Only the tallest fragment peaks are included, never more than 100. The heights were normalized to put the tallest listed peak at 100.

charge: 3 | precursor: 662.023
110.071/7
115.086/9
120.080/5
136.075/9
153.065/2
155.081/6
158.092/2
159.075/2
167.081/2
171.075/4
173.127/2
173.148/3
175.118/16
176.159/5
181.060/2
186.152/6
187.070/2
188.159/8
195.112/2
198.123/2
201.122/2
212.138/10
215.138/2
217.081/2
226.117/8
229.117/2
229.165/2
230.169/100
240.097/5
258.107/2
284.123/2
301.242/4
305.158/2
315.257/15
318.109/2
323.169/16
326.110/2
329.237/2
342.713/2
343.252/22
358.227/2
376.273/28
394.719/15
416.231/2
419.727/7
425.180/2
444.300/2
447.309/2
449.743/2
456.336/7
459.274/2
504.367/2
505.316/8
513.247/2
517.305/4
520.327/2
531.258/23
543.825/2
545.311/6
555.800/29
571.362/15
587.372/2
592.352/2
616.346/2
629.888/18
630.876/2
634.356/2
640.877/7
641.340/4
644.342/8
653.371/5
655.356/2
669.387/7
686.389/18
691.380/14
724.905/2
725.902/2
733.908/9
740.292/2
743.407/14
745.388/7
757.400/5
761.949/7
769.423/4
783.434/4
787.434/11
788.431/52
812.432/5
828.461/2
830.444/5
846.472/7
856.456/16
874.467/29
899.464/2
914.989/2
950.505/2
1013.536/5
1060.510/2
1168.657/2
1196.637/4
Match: (tmt)-ILDDTSPPQPGEEK(tmt)
Confidence: 0.99
Molecular formula: C81[13C]8H144N18[15N]2O30 | Calculated monoisotopic mass: 1983.0566 Da | Explained intensity: 60% | Cleavages seen: 12 of 13 | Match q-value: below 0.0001 | From protein: Carnitine O-palmitoyltransferase 1, muscle isoform (Cpt1b, Q63704) | Protein positions: 367-380 | Protein's organism: Rattus norvegicus | Precursor neutral mass: 1983.047 Da
Annotation: 155.081 int. PG; 159.075 int. GE-CO; 187.070 int. GE; 195.112 int. PP; 198.123 int. PQ-CO; 201.122 int. LD-CO; 217.081 int. DT; 226.117 int. PQ; 229.117 int. LD; 230.169 whole tag; 284.123 int. PGE; 315.257 a1; 323.169 int. PPQ; 343.252 b1; 376.273 y1; 394.719 y5++; 449.743 y6-H2O++; 456.336 b2; 505.316 y2; 555.800 y8++; 571.362 b3; 616.346 y3-H2O; 634.356 y3; 686.389 b4; 691.380 y4; 769.423 b5-H2O; 787.434 b5; 788.431 y5; 846.472 a6; 856.456 b6-H2O; 874.467 b6; 899.464 y6-NH3; 1013.536 y7; 1196.637 b9

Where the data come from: The study covers Mus musculus and Rattus norvegicus. Protein digestion was performed with trypsin. Spectra from Q Exactive HF.